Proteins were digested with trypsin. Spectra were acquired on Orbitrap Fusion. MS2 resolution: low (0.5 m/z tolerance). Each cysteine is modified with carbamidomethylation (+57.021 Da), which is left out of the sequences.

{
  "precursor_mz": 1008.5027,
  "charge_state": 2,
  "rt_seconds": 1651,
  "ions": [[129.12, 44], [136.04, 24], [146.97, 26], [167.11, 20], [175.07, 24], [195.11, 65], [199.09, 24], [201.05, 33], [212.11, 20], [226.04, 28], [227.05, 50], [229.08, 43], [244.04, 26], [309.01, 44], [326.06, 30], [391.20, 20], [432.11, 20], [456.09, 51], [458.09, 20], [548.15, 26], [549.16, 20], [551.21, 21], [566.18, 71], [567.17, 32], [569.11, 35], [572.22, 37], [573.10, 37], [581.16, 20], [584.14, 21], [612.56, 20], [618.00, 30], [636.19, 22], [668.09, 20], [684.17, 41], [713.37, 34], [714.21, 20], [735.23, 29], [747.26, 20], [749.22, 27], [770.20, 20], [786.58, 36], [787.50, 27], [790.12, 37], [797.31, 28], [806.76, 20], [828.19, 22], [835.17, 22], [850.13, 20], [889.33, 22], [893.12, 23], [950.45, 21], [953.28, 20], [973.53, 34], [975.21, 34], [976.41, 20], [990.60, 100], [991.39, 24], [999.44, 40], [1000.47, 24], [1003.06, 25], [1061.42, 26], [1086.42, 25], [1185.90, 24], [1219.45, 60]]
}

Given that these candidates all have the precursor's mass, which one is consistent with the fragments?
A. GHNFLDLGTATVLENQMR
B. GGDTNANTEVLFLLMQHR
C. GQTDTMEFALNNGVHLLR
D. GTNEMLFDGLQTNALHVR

Answer A: GHNFLDLGTATVLENQMR. b and y ions matched: 14 for A, 5 for B, 1 for C and 2 for D.

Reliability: 0.99
Fragment ions: 175.07: y(1)+; 548.15: y(4)+; 790.12: y(6)+; 889.33: y(7)+; 990.60: y(8)+; 1061.42: y(9)+; 1219.45: y(11)+; 195.11: b(2)+; 309.01: b(3)+; 456.09: b(4)+; 569.11: b(5)+; 684.17: b(6)+; 797.31: b(7)+; 551.21: b(5)-H2O+; 167.11: a(2)+; 999.44: prec-H2O++